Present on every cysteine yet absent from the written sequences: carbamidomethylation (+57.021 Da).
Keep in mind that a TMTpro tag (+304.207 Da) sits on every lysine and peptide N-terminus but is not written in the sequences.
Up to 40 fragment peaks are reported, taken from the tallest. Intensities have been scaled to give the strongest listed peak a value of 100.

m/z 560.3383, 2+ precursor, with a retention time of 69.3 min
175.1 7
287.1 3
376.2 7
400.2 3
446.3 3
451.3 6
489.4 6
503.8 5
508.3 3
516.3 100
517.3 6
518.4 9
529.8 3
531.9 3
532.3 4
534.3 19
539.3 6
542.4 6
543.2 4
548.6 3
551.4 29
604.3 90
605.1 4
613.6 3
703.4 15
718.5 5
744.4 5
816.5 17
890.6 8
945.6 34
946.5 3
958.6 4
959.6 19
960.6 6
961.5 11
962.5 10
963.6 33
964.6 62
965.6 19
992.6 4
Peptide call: ALDVLER
Probability correct: 99%
Other contenders: none
Monoisotopic mass: 1118.6620 Da; Precursor error: +0.0 ppm; Explained intensity: 55%; Backbone bonds with an ion: 6 of 6; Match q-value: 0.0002; Order not shown by the fragments: none
Marked peaks: 175.1: y1 +R | 516.3: y4 +VLE | 744.4: y6 +LD | 376.2: b1 +A | 489.4: b2 +L | 604.3: b3 +D | 703.4: b4 +V | 816.5: b5 +L | 945.6: b6 +E | 287.1: y2-NH3 | 400.2: y3-NH3 | 551.4: precursor-H2O(2+) | 517.3: y4 13C | 946.5: b6 13C

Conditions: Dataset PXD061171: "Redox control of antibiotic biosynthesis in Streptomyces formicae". The origin of the sample is Streptomyces formicae. Sample conditions: material: whole-cell biomass; medium: SFM agar; time: 5 days growth. The digesting enzyme was trypsin. MS instrument: Orbitrap Eclipse | fragmentation: CID. Fragment masses are of low resolution, good to about 0.5 m/z.